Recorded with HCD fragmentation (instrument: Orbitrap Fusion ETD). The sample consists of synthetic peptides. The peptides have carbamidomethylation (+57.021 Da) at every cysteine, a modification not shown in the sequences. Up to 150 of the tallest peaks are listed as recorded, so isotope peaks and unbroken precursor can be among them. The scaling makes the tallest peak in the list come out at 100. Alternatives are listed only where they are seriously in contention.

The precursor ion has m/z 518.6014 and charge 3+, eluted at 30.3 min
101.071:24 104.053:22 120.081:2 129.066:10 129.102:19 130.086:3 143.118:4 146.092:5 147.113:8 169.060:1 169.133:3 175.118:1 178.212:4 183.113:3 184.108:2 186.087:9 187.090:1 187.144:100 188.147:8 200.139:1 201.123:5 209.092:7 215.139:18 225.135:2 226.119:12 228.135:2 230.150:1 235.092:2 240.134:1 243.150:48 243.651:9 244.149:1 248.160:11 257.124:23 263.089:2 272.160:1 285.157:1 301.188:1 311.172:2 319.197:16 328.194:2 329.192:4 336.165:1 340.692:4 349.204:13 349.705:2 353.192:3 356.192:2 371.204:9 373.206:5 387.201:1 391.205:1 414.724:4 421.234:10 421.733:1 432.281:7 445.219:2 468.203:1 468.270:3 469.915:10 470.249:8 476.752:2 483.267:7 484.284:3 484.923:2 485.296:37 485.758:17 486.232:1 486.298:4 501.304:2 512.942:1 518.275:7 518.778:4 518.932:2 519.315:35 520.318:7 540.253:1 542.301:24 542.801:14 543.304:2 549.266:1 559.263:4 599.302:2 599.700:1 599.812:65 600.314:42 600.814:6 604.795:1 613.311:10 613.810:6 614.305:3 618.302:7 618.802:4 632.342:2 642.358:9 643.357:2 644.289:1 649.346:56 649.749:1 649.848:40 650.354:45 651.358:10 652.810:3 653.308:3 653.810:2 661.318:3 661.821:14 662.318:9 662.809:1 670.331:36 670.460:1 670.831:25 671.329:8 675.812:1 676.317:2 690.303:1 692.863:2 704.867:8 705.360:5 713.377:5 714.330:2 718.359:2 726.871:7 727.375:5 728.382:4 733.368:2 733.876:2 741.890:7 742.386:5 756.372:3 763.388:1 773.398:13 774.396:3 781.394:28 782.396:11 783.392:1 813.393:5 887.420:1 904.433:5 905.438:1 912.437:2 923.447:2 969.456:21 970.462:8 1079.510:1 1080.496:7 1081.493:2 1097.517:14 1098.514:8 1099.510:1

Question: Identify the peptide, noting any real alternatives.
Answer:
#1 TLNKQGMMMSIATK (prob. 99%)

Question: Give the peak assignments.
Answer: 147.11 -> y(1) | 248.16 -> y(2) | 319.20 -> y(3) | 432.28 -> y(4) | 781.39 -> y(7) | 391.21 -> y(7)++ | 912.44 -> y(8) | 969.46 -> y(9) | 1097.52 -> y(10) | 549.27 -> y(10)++ | 613.31 -> y(11)++ | 670.33 -> y(12)++ | 726.87 -> y(13)++ | 484.92 -> y(13)+++ | 215.14 -> b(2) | 642.36 -> b(6) | 773.40 -> b(7) | 387.20 -> b(7)++ | 904.43 -> b(8) | 618.30 -> b(11)++ | 129.10 -> y(1)-H2O | 130.09 -> y(1)-NH3 | 230.15 -> y(2)-H2O | 501.30 -> y(5)-H2O | 632.34 -> y(6)-H2O | 763.39 -> y(7)-H2O | 1079.51 -> y(10)-H2O | 1080.50 -> y(10)-NH3 | 540.25 -> y(10)-H2O++ | 604.80 -> y(11)-NH3++ | 661.32 -> y(12)-H2O++ | 661.82 -> y(12)-NH3++ | 718.36 -> y(13)-NH3++ | 311.17 -> b(3)-H2O | 756.37 -> b(7)-NH3 | 887.42 -> b(8)-NH3 | 187.14 -> a(2) | 301.19 -> a(3) | 183.11 -> int(SI-H2O) | 186.09 -> int(QG) | 200.14 -> int(LN-CO) | 201.12 -> int(SI) | 228.14 -> int(LN) | 235.09 -> int(MM-CO) | 263.09 -> int(MM) | 272.16 -> int(SIA) | 371.20 -> int(NKQ) | 373.21 -> int(SIAT) | 445.22 -> int(KQGM) | 484.28 -> int(LNKQ) | 101.07 -> imm(Q) | 104.05 -> imm(M) | 187.09 -> int(QG) iso1 | 188.15 -> a(2) iso1 | 613.81 -> y(11)++ iso1 | 614.31 -> y(11)++ iso2 | 618.80 -> b(11)++ iso1 | 643.36 -> b(6) iso1 | 662.32 -> y(12)-NH3++ iso1 | 662.81 -> y(12)-NH3++ iso2 | 670.83 -> y(12)++ iso1 | 671.33 -> y(12)++ iso2 | 727.38 -> y(13)++ iso1 | 774.40 -> b(7) iso1 | 782.40 -> y(7) iso1 | 783.39 -> y(7) iso2 | 905.44 -> b(8) iso1 | 970.46 -> y(9) iso1 | 1081.49 -> y(10)-NH3 iso1 | 1098.51 -> y(10) iso1 | 1099.51 -> y(10) iso2